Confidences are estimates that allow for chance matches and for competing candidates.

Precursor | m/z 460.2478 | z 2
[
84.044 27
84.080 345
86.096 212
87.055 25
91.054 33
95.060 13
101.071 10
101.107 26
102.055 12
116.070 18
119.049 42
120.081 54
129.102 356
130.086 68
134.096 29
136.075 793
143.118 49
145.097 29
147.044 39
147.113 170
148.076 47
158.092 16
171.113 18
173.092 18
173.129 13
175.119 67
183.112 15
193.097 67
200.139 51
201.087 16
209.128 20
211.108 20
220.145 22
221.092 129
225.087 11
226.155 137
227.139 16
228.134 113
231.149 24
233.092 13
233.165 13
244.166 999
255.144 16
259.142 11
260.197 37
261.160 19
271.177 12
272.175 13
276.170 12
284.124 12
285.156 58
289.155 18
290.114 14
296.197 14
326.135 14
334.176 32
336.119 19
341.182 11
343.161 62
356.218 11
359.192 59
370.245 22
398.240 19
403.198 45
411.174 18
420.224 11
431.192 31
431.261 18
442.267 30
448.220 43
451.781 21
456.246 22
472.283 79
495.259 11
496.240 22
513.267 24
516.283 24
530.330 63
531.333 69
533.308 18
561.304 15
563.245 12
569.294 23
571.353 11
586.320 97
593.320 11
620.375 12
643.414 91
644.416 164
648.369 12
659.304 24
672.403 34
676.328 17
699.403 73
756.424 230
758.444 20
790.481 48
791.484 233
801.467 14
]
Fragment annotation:
147.113 y1 +K
244.166 y2 +P
359.192 y3 +D
586.320 y5 +NI
699.403 y6 +L
756.424 y7 +G
221.092 b2 +YG
334.176 b3 +L
448.220 b4 +N
561.304 b5 +I
676.328 b6 +D
129.102 y1-H2O
130.086 y1-NH3
226.155 y2-H2O
227.139 y2-NH3
341.182 y3-H2O
569.294 y5-NH3
431.192 b4-NH3
659.304 b6-NH3
193.097 a2
420.224 a4
533.308 a5
143.118 int. GL-CO
171.113 int. GL
200.139 int. LN-CO
228.134 int. LN
285.156 int. GLN
343.161 int. NID
398.240 int. GLNI
456.246 int. LNID
84.080 immonium K-NH3
86.096 immonium L/I
87.055 immonium N
101.107 immonium K
136.075 immonium Y
Proposed sequence: YGLNIDPK
Assignment confidence: confident
Not ruled out: -
Modified residues: none | Formula: C42H66N10O13 | Theoretical neutral mass: 918.4811 Da | Mass error: -0.0 ppm | Matched intensity: 69% | Bonds covered: 7 of 7 | From protein: Uncharacterized protein (KIW84_074231, A0A9D4VT82) | Protein positions: 281-288 | Taxon: Pisum sativum | Observed mass: 918.481 Da | Order not shown by the fragments: none

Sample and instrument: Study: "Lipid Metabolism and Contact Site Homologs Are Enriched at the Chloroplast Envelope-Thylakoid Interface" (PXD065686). Species of origin: Lathyrus oleraceus. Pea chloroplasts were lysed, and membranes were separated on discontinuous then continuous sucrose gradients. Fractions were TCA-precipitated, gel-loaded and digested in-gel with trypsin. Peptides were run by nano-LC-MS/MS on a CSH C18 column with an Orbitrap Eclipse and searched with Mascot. Recorded for this sample: material: chloroplast membrane fraction; extract: sucrose gradient membrane fraction, in-gel tryptic digest. Protease for the digest: trypsin. The data come from Orbitrap Eclipse.